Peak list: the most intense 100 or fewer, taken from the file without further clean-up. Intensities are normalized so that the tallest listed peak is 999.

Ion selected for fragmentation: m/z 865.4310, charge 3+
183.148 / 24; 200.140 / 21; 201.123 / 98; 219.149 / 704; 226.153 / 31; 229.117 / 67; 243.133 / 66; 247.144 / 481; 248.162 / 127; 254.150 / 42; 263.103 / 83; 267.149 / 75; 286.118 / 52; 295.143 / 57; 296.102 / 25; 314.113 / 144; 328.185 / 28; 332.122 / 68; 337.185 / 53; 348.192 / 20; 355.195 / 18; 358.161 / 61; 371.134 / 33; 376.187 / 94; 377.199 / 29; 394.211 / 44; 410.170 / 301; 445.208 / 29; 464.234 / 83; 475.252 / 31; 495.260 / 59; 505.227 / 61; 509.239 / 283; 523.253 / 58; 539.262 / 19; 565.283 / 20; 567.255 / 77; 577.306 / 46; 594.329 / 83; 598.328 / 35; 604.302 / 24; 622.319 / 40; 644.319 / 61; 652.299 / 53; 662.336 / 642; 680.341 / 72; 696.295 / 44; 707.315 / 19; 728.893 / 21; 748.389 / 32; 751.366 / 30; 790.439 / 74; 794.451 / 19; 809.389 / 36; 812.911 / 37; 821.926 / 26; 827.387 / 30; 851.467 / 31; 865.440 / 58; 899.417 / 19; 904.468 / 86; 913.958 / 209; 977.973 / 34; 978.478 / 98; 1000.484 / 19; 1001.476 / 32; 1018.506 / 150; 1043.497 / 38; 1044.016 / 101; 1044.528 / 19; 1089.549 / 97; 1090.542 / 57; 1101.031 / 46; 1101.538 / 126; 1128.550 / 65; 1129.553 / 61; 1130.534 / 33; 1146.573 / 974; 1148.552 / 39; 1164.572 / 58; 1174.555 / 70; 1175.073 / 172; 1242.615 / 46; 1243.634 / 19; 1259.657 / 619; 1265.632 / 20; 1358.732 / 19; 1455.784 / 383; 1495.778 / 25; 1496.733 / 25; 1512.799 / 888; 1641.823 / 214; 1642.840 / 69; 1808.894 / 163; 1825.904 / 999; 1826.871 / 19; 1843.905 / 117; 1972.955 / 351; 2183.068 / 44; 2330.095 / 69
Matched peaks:
- y2, 248.162
- y3, 377.199
- y4, 464.234
- y5, 565.283
- y6, 662.336
- y7, 790.439
- y8, 904.468
- y9, 1018.506
- y10, 1089.549
- y11, 1146.573
- y12, 1259.657
- y13, 1358.732
- y14, 1455.784
- y15, 1512.799
- y16, 1641.823
- y17, 1843.905
- y18, 1972.955
- y20^2+, 1101.031
- y21^2+, 1174.555
- b2, 247.144
- b3, 394.211
- b4, 509.239
- b5, 622.319
- b6, 751.366
- y6-H2O, 644.319
- y9-H2O, 1000.484
- y9-NH3, 1001.476
- y11-H2O, 1128.550
- y12-NH3, 1242.615
- y15-NH3, 1495.778
- y15-NH3^2+, 748.389
- y16-NH3^2+, 812.911
- y17-H2O, 1825.904
- y17-NH3, 1826.871
- y17-NH3^2+, 913.958
- y18-H2O^2+, 977.973
- y18-NH3^2+, 978.478
- y20-H2O, 2183.068
- b5-H2O, 604.302
- b21-NH3, 2330.095
- a2, 219.149
- a5, 594.329
- DI-CO internal, 201.123
- KP internal, 226.153
- DI internal, 229.117
- IE internal, 243.133
- GPV internal, 254.150
- FD internal, 263.103
- FF-CO internal, 267.149
- FF internal, 295.143
- EW[Oxidation]-H2O internal, 314.113
- EW[Oxidation] internal, 332.122
- DIE internal, 358.161
- FDI internal, 376.187
- FFD internal, 410.170
- IEW[Oxidation] internal, 445.208
- FDIE internal, 505.227
- FFDI internal, 523.253
- y11-H2O 13C, 1129.553
- y16 13C, 1642.840
Candidate sequences:
- VFFDIEW[Oxidation]EGPVLGANNKPTSETK (good, 90%)
Theoretical neutral mass: 2593.2700 Da | Precursor mass error: +0.4 ppm | Matched intensity: 84% | Bond coverage: 20 of 22 | Organism: Sordaria macrospora | Observed mass: 2593.271 Da | Order taken from the database: V1-F2, T22-K23

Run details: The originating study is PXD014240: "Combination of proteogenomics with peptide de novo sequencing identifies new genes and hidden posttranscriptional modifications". The sample originates from Sordaria macrospora. Conditions of this sample: strain: R19027 (wild type); genotype: wild type; genome: PRJNA391581; material: mycelium; time: 7 days; medium: BMM liquid medium; method: trypsin digestion, pH 8. The peptides result from digestion with trypsin.